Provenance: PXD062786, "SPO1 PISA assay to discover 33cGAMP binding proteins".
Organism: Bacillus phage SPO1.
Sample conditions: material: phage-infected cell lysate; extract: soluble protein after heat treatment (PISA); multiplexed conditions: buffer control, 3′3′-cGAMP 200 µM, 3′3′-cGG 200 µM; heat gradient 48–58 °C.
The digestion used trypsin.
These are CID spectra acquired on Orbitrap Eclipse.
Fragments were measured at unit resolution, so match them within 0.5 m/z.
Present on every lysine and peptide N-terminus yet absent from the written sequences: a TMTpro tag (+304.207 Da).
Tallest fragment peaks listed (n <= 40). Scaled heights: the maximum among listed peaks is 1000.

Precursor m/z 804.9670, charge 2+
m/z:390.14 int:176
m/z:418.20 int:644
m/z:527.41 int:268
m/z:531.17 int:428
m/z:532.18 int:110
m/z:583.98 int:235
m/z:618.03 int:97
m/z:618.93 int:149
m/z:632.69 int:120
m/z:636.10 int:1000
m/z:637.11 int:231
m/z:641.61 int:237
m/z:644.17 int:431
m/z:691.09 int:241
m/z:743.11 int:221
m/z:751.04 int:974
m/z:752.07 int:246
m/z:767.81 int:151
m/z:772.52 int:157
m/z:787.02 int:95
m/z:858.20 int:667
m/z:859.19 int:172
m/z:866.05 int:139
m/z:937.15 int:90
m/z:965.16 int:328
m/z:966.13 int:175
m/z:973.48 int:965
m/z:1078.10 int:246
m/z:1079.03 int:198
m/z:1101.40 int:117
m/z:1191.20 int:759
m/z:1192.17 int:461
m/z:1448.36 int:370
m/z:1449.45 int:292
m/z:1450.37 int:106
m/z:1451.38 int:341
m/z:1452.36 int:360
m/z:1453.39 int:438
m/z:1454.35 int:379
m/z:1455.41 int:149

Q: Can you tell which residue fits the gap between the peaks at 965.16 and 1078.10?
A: Difference 112.94, in line with leucine or isoleucine (L/I) (residue mass 113.08).

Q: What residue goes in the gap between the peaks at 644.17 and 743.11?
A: That is a gap of 98.94, so it matches valine (V) (residue mass 99.07).

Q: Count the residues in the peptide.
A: The peptide is 11 residues long.

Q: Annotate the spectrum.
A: 636.10 = y5+ | 751.04 = y6+ | 973.48 = b6+ | 1191.20 = y10+ | 858.20 = b5+ | 418.20 = b1+ | 1192.17 = y10+ 13C | 644.17 = b3+ | 531.17 = b2+ | 965.16 = y8+ | 1078.10 = y9+ | 752.07 = y6+ 13C | 637.11 = y5+ 13C | 743.11 = b4+ | 1079.03 = y9+ 13C | 390.14 = a1+ | 966.13 = y8+ 13C | 859.19 = b5+ 13C | 866.05 = y7+ | 1101.40 = b7+ | 532.18 = b2+ 13C | 618.03 = y5-H2O+

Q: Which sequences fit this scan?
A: ILIVDDQYGIR (confident)

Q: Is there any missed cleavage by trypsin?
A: It has none.